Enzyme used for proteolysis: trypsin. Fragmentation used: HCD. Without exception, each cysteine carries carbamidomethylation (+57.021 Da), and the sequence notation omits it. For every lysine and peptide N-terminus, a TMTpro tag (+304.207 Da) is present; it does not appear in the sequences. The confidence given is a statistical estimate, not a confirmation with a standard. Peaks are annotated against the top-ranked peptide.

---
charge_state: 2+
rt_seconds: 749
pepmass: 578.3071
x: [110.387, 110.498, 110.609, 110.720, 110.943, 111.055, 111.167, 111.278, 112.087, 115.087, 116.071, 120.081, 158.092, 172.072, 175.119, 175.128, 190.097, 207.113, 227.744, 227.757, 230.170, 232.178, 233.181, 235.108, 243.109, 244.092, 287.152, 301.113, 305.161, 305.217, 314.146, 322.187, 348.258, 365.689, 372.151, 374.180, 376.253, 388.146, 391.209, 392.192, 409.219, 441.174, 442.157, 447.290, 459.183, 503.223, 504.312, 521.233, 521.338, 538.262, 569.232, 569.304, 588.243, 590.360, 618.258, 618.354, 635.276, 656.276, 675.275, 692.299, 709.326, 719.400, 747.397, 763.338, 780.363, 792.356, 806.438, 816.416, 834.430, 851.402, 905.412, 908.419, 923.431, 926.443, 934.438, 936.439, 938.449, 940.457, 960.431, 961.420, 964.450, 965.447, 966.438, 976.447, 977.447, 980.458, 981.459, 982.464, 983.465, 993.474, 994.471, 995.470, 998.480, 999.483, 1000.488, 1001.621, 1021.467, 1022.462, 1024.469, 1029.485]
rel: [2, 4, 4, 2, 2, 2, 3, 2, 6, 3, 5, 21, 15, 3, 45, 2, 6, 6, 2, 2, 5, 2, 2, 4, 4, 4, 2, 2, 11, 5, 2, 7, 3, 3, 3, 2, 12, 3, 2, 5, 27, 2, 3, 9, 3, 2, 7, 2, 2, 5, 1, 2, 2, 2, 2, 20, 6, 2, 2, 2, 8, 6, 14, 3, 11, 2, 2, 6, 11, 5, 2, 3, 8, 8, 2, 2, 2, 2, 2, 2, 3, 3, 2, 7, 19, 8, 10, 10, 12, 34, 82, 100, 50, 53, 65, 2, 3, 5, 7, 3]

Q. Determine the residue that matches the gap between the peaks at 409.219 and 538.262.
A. The distance between the peaks is 129.043, which fits the residue mass of glutamate (E), 129.043.

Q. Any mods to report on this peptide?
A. No, none to report.

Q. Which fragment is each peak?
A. y1 +R at 175.119 | y2 +F at 322.187 | y3 +S at 409.219 | y4 +E at 538.262 | y6 +GN at 709.326 | y7 +A at 780.363 | b1 +A at 376.253 | b2 +A at 447.290 | b3 +G at 504.312 | b4 +N at 618.354 | b5 +E at 747.397 | b6 +S at 834.430 | y1-NH3 at 158.092 | y2-NH3 at 305.161 | y3-H2O at 391.209 | y3-NH3 at 392.192 | y4-NH3 at 521.233 | y5-NH3 at 635.276 | y6-NH3 at 692.299 | y7-NH3 at 763.338 | b6-H2O at 816.416 | a1 at 348.258 | a4 at 590.360 | a5 at 719.400 | a6 at 806.438 | precursor-H2O++ at 569.304 | int(AGN) at 243.109 | int(GNE) at 301.113 | int(AGNE) at 372.151 | int(GNES) at 388.146 | immonium R-NH3 at 112.087 | immonium F at 120.081 | tag ion at 305.217

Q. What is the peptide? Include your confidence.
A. AAGNESFR (99%)